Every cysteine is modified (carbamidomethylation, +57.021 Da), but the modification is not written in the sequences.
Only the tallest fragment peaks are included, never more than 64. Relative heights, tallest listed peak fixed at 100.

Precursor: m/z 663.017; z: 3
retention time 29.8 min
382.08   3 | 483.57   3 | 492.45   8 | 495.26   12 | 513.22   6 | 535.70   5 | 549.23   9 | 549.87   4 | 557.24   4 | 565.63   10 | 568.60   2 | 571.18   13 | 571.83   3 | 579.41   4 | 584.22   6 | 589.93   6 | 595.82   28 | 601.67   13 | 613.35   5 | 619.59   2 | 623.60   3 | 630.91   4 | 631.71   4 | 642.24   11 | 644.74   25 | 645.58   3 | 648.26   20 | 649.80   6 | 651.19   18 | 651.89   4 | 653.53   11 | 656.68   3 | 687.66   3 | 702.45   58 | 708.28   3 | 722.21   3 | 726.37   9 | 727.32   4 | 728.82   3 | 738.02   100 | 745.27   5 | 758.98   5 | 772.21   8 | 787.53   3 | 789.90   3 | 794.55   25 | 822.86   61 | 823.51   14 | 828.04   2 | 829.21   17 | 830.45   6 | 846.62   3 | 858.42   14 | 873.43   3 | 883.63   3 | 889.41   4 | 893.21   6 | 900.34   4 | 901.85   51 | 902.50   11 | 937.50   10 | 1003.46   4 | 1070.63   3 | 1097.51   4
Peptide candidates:
1) IASAGIAN(deam)FAPLDEQNAKR, probability 98%
Theoretical neutral mass: 1986.0171 Da
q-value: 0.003
Protein match: Adherence protein, chitin-binding domain (lp_1697, F9UP60)
Location: 82-100
Taxon: Lactiplantibacillus plantarum
Neutral mass: 1986.029 Da
Order not shown by the fragments: P11-D13, E14-R19
Peak labels: y13++ 738.02, y15++ 822.86, y12++ 702.45, y17++ 901.85, y11++ 644.74, y14++ 794.55, y16++ 858.42, y10++ 571.18, y17+++ 601.67, b6-H2O+ 495.26, y18++ 937.50, y15+++ 549.23, y13+++ 492.45, b6+ 513.22, b7+ 584.22, y6+ 745.27, y9+ 1070.63

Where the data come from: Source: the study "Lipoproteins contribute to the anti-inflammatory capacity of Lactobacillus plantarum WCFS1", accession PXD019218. The analysed material came from Lactiplantibacillus plantarum WCFS1. Lactobacillus plantarum WCFS1 wild type and its lgt (prolipoprotein diacylglyceryl transferase) deletion mutant were compared by proteomics of culture supernatant proteins. The aim was to see how loss of lipoprotein acylation changes the secreted proteins, including release of lipoproteins. Culture supernatant proteins TCA-precipitated, SDS-PAGE, five gel slices per sample, in-gel trypsin digestion, C18 cleanup, nanoLC (EASY-nLC) on LTQ Orbitrap XL, label-free quantitation. Enzyme: trypsin. The method of fragmentation was CID. MS2 resolution: low (0.5 m/z tolerance).